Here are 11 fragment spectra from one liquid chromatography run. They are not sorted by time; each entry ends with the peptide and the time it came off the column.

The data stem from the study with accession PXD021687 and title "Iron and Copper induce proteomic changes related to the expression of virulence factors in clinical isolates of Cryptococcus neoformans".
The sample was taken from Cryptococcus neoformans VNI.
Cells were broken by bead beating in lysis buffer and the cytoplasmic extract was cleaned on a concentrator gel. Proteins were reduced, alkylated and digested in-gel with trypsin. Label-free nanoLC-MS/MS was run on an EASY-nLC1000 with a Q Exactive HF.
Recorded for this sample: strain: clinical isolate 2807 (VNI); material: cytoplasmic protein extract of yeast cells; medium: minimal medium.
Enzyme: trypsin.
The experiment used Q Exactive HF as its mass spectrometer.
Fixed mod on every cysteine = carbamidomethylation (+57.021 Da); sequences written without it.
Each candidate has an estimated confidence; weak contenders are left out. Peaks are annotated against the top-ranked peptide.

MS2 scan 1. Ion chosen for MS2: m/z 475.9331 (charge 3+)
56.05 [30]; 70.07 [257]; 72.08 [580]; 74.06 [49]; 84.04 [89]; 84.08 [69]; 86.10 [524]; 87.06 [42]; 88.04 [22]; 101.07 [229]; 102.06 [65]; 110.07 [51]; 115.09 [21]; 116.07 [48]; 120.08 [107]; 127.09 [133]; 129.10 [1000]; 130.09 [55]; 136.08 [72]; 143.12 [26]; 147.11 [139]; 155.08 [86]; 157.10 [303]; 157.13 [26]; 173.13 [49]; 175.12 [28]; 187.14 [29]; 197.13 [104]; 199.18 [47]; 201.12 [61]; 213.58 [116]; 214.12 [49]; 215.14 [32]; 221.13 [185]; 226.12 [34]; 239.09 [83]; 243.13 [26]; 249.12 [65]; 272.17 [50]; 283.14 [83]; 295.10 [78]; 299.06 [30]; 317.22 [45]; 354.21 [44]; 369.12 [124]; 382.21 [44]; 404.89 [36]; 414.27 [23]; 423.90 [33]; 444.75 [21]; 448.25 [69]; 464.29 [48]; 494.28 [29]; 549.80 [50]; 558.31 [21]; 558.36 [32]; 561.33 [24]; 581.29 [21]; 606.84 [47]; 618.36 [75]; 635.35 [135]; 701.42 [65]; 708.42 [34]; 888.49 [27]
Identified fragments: 147.11: y1 +K | 74.06: y1^2 | 317.22: y3 +GL | 464.29: y4 +F | 888.49: y8 | 444.75: y8^2 | 494.28: y9^2 +V | 558.31: y10^2 +Q | 606.84: y11^2 +P | 404.89: y11^3 | 635.35: y12^2 +G | 423.90: y12^3 | 157.10: b2 +GV | 214.12: b3 +G | 130.09: y1-NH3 | 549.80: y10-NH3^2 | 129.10: a2 | 127.09: internal GP-CO | 155.08: internal GP | 173.13: internal VT-CO | 201.12: internal VT | 226.12: internal PQ | 283.14: internal GPQ | 382.21: internal VGPQ | 70.07: immonium P | 72.08: immonium V | 84.04: immonium Q-NH3 | 84.08: immonium K-NH3 | 86.10: immonium L/I | 101.07: immonium Q | 110.07: immonium H | 120.08: immonium F
Likeliest peptide: GVGPQVTSHVFGLK
Confidence: 99%
Recorded at 65.8 min

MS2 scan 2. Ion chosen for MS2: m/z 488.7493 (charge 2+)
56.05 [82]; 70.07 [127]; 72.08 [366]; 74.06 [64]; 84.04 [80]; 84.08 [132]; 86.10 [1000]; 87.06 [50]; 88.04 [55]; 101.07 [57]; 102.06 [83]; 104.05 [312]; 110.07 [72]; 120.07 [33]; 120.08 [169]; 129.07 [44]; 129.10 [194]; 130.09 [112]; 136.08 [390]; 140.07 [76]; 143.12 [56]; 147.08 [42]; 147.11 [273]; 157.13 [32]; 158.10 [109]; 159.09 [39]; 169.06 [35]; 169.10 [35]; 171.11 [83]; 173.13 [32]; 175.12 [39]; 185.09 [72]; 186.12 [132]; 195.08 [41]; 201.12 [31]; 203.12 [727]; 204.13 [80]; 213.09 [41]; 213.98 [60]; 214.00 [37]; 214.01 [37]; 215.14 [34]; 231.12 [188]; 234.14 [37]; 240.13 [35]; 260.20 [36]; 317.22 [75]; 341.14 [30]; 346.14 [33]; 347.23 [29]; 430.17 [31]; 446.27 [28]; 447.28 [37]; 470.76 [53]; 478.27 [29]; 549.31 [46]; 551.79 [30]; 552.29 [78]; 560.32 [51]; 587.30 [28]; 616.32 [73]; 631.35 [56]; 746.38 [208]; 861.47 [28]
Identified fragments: 147.11: y1 +K | 204.13: y2 +G | 317.22: y3 +L | 560.32: y5 +GW | 631.35: y6 +A | 746.38: y7 +D | 231.12: b2 +MV | 346.14: b3 +D | 129.10: y1-H2O | 130.09: y1-NH3 | 186.12: y2-H2O | 203.12: a2 | 101.07: internal AG-CO | 129.07: internal AG | 143.12: internal LG-CO | 171.11: internal LG | 430.17: internal DAGW | 72.08: immonium V | 84.08: immonium K-NH3 | 86.10: immonium L/I | 88.04: immonium D | 104.05: immonium M | 159.09: immonium W
Likeliest peptide: MVDAGWLGK
Confidence: 99%
Recorded at 69.4 min

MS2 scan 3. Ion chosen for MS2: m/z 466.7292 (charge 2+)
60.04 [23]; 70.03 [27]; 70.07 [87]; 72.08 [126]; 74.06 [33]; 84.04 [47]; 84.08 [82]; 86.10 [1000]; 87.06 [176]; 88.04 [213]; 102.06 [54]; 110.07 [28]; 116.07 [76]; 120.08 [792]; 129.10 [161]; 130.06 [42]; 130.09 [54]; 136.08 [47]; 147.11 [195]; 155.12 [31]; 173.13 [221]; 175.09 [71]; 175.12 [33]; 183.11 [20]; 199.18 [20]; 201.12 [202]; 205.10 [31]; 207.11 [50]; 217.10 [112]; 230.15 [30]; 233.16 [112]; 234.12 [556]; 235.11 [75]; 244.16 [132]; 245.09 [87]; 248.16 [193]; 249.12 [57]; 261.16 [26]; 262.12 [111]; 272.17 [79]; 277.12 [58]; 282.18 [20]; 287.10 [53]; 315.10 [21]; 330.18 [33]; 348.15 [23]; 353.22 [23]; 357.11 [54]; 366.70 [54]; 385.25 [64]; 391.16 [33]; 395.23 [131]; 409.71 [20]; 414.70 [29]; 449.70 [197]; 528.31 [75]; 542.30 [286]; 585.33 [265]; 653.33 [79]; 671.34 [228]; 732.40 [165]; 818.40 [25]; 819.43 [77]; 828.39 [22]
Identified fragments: 147.11: y1 +K | 248.16: y2 +T | 395.23: y3 +F | 542.30: y4 +F | 671.34: y5 +E | 818.40: y6 +F | 409.71: y6^2 | 262.12: b2 +NF | 391.16: b3 +E | 129.10: y1-H2O | 130.09: y1-NH3 | 230.15: y2-H2O | 653.33: y5-H2O | 245.09: b2-NH3 | 87.06: a1 | 234.12: a2 | 74.06: immonium T | 84.04: immonium E-H2O | 84.08: immonium K-NH3 | 102.06: immonium E | 120.08: immonium F
Likeliest peptide: NFEFFTK
Confidence: 99%
Recorded at 78.0 min

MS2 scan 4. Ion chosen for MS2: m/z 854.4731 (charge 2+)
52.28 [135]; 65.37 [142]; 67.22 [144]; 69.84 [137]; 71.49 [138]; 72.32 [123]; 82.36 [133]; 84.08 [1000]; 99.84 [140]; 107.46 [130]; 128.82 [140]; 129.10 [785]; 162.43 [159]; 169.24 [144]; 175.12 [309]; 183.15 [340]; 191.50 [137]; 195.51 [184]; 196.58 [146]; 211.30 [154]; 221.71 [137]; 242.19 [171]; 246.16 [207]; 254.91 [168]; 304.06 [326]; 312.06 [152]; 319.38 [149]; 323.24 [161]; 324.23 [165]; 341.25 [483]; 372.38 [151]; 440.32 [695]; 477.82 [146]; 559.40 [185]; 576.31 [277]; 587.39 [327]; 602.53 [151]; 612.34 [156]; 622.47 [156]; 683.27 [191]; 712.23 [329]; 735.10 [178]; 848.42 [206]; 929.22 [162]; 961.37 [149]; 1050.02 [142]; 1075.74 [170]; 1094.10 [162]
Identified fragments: 175.12: y1 +R | 246.16: y2 +A | 576.31: y6 | 848.42: y9 +GSQ | 242.19: b2 +KI | 341.25: b3 +V | 440.32: b4 +V | 587.39: b5 +F | 323.24: b3-H2O | 324.23: b3-NH3 | 559.40: a5 | 84.08: immonium K-NH3
Likeliest peptide: KIVVFTATGSQGSSVAR
Confidence: 99%
Recorded at 50.8 min

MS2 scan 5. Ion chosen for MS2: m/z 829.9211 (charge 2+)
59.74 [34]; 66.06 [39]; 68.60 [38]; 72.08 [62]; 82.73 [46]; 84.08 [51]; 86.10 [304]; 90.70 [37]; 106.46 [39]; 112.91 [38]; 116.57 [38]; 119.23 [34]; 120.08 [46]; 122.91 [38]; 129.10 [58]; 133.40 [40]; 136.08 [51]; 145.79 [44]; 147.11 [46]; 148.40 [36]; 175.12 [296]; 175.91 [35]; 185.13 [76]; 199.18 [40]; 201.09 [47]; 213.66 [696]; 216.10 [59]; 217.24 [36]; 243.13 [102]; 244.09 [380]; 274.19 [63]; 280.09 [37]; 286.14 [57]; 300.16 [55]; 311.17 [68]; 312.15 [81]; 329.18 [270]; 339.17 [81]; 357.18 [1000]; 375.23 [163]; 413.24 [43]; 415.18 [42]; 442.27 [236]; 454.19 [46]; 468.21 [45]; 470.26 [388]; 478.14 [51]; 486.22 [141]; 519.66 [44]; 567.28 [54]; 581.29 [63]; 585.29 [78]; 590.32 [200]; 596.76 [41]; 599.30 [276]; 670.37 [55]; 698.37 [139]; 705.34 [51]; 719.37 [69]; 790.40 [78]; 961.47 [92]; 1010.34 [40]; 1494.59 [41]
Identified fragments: 175.12: y1 +R | 274.19: y2 +V | 375.23: y3 +T | 590.32: y5 +SQ | 719.37: y6 +E | 961.47: y9 +GNA | 244.09: b3 +GDA | 357.18: b4 +L | 470.26: b5 +I | 599.30: b6 +E | 698.37: b7 +V | 339.17: b4-H2O | 581.29: b6-H2O | 216.10: a3 | 329.18: a4 | 442.27: a5 | 670.37: a7 | 185.13: internal AL | 201.09: internal AE | 243.13: internal IE | 286.14: internal EVG | 300.16: internal DAL | 413.24: internal DALI | 72.08: immonium V | 86.10: immonium L/I
Likeliest peptide: GDALIEVGNAESQTVR
Confidence: 99%
Recorded at 70.5 min

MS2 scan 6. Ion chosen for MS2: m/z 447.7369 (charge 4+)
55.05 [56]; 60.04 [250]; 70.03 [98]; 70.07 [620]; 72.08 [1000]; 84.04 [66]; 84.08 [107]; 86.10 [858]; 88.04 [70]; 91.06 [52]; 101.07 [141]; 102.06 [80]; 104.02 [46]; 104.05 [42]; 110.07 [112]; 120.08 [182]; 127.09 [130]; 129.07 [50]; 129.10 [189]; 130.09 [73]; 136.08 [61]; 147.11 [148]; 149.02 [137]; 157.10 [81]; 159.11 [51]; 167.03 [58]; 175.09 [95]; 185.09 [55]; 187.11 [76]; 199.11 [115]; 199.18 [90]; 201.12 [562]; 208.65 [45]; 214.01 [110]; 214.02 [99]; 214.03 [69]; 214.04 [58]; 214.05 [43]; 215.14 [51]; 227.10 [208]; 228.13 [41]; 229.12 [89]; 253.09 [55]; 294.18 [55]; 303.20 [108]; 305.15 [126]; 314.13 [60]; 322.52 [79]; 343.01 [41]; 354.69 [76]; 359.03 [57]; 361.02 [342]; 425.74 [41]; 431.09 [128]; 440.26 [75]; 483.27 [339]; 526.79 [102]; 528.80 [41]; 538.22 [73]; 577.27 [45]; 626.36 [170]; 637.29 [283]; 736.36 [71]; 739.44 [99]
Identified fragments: 147.11: y1 +K | 303.20: y3 +GV | 440.26: y4 +H | 626.36: y6 +SV | 739.44: y7 +L | 483.27: y9^2 +PE | 322.52: y9^3 | 526.79: y10^2 +S | 229.12: b2 +DI | 538.22: b5 +DHG | 637.29: b6 +V | 736.36: b7 +V | 129.10: y1-H2O | 130.09: y1-NH3 | 425.74: y8-H2O^2 | 88.04: a1 | 201.12: a2 | 157.10: internal GV | 159.11: internal VS-CO | 185.09: internal SP | 187.11: internal VS | 199.11: internal PE-CO | 227.10: internal PE | 253.09: internal DH | 314.13: internal SPE | 60.04: immonium S | 70.07: immonium P | 72.08: immonium V | 84.04: immonium E-H2O | 84.08: immonium K-NH3 | 86.10: immonium L/I | 102.06: immonium E | 110.07: immonium H
Likeliest peptide: DIDHGVVSPELSVHGVK
Confidence: 99%
Recorded at 65.2 min

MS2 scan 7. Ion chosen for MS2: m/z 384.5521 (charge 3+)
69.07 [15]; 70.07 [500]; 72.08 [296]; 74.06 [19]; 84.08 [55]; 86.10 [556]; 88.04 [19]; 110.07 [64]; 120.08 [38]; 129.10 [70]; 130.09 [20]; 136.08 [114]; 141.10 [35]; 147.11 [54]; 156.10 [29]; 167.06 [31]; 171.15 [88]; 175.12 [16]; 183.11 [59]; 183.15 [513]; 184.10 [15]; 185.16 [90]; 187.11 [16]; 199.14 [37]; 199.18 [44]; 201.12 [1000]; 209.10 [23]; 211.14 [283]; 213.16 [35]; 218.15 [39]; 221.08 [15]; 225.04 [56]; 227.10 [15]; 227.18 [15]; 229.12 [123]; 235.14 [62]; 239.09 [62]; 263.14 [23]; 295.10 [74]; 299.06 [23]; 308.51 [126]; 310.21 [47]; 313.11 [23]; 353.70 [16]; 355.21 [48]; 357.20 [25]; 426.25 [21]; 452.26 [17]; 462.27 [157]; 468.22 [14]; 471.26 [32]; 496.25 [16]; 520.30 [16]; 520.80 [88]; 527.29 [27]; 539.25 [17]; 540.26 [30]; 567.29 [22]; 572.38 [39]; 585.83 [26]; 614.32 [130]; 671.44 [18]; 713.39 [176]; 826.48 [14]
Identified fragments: 147.11: y1 +K | 74.06: y1^2 | 218.15: y2 +A | 355.21: y3 +H | 426.25: y4 +A | 527.29: y5 +T | 614.32: y6 +S | 713.39: y7 +V | 357.20: y7^2 | 826.48: y8 +I | 462.27: y9^2 +P | 308.51: y9^3 | 229.12: b2 +DL | 129.10: y1-H2O | 130.09: y1-NH3 | 88.04: a1 | 201.12: a2 | 183.15: internal LP-CO | 185.16: internal IV-CO | 187.11: internal VS | 209.10: internal AH | 211.14: internal LP | 213.16: internal IV | 310.21: internal PIV | 70.07: immonium P | 72.08: immonium V | 84.08: immonium K-NH3 | 86.10: immonium L/I | 110.07: immonium H
Likeliest peptide: DLPIVSTAHAK
Confidence: 99%
Recorded at 47.6 min

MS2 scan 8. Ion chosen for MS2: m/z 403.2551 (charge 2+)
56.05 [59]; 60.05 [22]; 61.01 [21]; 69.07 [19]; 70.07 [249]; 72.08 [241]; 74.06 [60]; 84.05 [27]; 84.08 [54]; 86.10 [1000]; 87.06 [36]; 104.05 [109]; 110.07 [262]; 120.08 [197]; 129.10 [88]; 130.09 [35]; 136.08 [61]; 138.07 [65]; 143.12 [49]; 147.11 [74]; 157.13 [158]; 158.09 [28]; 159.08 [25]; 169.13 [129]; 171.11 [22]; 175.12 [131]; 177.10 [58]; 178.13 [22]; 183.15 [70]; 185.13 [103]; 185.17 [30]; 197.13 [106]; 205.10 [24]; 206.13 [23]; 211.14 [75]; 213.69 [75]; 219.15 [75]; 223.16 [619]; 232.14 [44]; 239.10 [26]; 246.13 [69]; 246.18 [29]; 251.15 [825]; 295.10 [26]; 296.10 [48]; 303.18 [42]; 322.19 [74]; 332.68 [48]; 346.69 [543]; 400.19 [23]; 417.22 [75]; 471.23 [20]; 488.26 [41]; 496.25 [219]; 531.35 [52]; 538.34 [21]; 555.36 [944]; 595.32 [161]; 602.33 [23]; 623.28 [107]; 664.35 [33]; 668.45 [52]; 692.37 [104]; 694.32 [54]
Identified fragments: 175.12: y1 +R | 555.36: y5 | 668.45: y6 +L | 251.15: b2 +HL | 158.09: y1-NH3 | 538.34: y5-NH3 | 223.16: a2 | 143.12: internal GL-CO | 171.11: internal GL | 183.15: internal LP-CO | 211.14: internal LP | 70.07: immonium P | 86.10: immonium L/I | 110.07: immonium H
Likeliest peptide: HLPGLIR
Confidence: 95%
Recorded at 43.3 min

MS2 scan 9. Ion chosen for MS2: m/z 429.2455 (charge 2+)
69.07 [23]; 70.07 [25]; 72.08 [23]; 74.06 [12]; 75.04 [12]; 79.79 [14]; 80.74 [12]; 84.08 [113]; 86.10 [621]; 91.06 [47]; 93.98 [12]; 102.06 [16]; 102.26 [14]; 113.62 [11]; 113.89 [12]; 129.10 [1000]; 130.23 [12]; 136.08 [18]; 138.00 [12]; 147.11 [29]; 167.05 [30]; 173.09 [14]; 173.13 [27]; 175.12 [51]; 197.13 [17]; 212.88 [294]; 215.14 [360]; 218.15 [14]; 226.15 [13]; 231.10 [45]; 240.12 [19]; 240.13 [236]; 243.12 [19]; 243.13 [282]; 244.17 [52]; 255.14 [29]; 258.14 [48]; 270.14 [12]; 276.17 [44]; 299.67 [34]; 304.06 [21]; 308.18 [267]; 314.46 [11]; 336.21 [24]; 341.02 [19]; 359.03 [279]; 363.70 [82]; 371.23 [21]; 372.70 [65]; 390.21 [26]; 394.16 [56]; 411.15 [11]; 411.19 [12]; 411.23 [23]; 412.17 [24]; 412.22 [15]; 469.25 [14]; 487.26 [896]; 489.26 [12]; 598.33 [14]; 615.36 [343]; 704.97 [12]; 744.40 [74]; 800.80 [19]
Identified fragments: 175.12: y1 +R | 276.17: y2 +T | 390.21: y3 +N | 487.26: y4 +P | 615.36: y5 +K | 308.18: y5^2 | 744.40: y6 +E | 372.70: y6^2 | 243.13: b2 +IE | 371.23: b3 +K | 469.25: y4-H2O | 598.33: y5-NH3 | 299.67: y5-NH3^2 | 363.70: y6-H2O^2 | 215.14: a2 | 226.15: internal KP | 240.13: internal EK-H2O | 258.14: internal EK | 70.07: immonium P | 74.06: immonium T | 84.08: immonium K-NH3 | 86.10: immonium L/I | 102.06: immonium E
Likeliest peptide: IEKPNTR
Confidence: 99%
Recorded at 12.2 min

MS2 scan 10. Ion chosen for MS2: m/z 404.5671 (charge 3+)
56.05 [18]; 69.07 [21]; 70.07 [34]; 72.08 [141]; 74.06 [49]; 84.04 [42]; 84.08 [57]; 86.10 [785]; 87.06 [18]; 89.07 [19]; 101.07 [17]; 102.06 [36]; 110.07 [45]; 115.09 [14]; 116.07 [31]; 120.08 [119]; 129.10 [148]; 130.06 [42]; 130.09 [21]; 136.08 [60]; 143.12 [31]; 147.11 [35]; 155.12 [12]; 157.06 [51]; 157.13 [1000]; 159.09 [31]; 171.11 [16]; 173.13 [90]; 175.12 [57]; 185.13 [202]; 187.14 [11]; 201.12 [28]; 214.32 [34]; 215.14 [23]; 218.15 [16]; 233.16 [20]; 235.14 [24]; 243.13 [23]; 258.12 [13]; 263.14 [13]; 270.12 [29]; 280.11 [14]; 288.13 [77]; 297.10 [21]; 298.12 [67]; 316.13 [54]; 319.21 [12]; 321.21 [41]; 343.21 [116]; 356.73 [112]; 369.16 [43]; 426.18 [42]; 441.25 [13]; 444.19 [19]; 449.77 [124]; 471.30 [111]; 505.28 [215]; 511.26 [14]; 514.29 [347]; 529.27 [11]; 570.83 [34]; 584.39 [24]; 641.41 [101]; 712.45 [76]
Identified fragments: 175.12: y1 +R | 343.21: y3 +PA | 471.30: y4 +K | 584.39: y5 +I | 641.41: y6 +G | 321.21: y6^2 | 712.45: y7 +A | 356.73: y7^2 | 449.77: y8^2 +W | 514.29: y9^2 +E | 570.83: y10^2 +I | 185.13: b2 +AI | 441.25: y8-NH3^2 | 505.28: y9-H2O^2 | 157.13: a2 | 143.12: internal GI-CO | 171.11: internal GI | 215.14: internal IE-CO | 243.13: internal IE | 258.12: internal WA | 288.13: internal EW-CO | 298.12: internal EW-H2O | 316.13: internal EW | 444.19: internal EWAG | 70.07: immonium P | 84.04: immonium E-H2O | 84.08: immonium K-NH3 | 86.10: immonium L/I | 102.06: immonium E | 159.09: immonium W
Likeliest peptide: AIEWAGIKPAR
Confidence: 99%
Recorded at 56.4 min

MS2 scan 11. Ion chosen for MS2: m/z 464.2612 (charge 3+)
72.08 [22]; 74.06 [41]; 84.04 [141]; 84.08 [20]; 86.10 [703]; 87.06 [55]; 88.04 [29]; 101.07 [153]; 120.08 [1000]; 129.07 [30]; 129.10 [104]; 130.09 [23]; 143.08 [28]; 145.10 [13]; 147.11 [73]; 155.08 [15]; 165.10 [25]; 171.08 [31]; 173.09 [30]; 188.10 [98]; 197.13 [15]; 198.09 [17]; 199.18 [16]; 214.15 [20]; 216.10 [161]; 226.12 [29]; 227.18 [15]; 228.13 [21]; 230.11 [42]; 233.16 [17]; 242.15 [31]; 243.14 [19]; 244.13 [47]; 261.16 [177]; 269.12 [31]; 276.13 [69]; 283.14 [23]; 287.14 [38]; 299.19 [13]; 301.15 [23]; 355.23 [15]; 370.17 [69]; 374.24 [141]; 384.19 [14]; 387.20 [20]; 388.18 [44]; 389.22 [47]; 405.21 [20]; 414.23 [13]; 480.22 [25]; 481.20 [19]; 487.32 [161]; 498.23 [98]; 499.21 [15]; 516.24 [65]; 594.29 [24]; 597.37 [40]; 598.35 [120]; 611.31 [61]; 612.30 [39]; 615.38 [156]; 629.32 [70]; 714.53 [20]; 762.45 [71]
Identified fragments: 147.11: y1 +K | 74.06: y1^2 | 261.16: y2 +N | 374.24: y3 +L | 487.32: y4 +L | 615.38: y5 +Q | 762.45: y6 +F | 216.10: b2 +NT | 287.14: b3 +A | 388.18: b4 +T | 516.24: b5 +Q | 629.32: b6 +L | 129.10: y1-H2O | 130.09: y1-NH3 | 243.14: y2-H2O | 244.13: y2-NH3 | 598.35: y5-NH3 | 198.09: b2-H2O | 269.12: b3-H2O | 370.17: b4-H2O | 498.23: b5-H2O | 499.21: b5-NH3 | 611.31: b6-H2O | 612.30: b6-NH3 | 87.06: a1 | 188.10: a2 | 145.10: internal TA-CO | 155.08: internal TA-H2O | 173.09: internal TA | 199.18: internal LL-CO | 214.15: internal QL-CO | 227.18: internal LL | 228.13: internal LN | 230.11: internal TQ | 242.15: internal QL | 276.13: internal FQ | 283.14: internal ATQ-H2O | 301.15: internal ATQ | 355.23: internal QLL | 389.22: internal QLF | 414.23: internal ATQL | 84.04: immonium Q-NH3 | 84.08: immonium K-NH3 | 86.10: immonium L/I | 101.07: immonium Q | 120.08: immonium F
Likeliest peptide: NTATQLFQLLNK
Confidence: 99%
Recorded at 107.4 min